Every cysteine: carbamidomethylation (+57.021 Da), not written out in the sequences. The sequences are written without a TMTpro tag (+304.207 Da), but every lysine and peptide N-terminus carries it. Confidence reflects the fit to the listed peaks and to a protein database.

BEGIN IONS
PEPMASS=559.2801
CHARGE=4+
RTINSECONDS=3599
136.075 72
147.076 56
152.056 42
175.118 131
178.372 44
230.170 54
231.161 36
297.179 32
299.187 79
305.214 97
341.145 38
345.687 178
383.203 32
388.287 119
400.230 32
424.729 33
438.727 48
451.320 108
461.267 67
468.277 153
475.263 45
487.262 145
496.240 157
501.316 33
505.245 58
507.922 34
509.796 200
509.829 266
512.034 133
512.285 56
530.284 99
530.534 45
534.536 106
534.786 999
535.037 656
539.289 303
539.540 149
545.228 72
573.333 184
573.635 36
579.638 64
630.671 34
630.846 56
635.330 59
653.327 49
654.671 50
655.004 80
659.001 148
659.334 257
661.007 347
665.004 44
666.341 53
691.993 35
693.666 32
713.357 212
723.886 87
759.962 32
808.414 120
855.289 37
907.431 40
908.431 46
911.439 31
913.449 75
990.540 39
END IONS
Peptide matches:
  RCS(ph)WDKPESPQR: high
Formula: C80[13C]14H151N24[15N]4O30PS | Mass error: -2.1 ppm | Cleavages seen: 8 of 11 | Protein match: Rho GTPase-activating protein 24 (Arhgap24, Q8C4V1) | Protein positions: 372-383 | Protein's organism: Mus musculus | Precursor neutral mass: 2233.091 Da | Stretches of unproven order: C2-S3, P7-E8, P10-Q11
What each peak is:
- 175.118: y1
- 231.161: b1^2
- 305.214: intact tag
- 345.687: b3-H3PO4^2
- 383.203: y3-NH3
- 400.230: y3
- 438.727: b4-H3PO4^2
- 487.262: y4
- 496.240: b5-H3PO4^2
- 507.922: b6^3
- 534.786: p-H3PO4^4
- 535.037: p-H3PO4^4 M+1
- 545.228: b5^2
- 573.333: y7^2
- 630.846: y8^2
- 713.357: y6
- 723.886: y9^2

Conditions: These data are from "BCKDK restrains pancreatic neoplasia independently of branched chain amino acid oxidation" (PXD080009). The sample was taken from Mus musculus. Sample details: material: pancreas tissue; extract: phosphopeptide enrichment (Fe-NTA). Proteins were subjected to digestion with trypsin. Instrument = Orbitrap Fusion Lumos; fragmentation = HCD.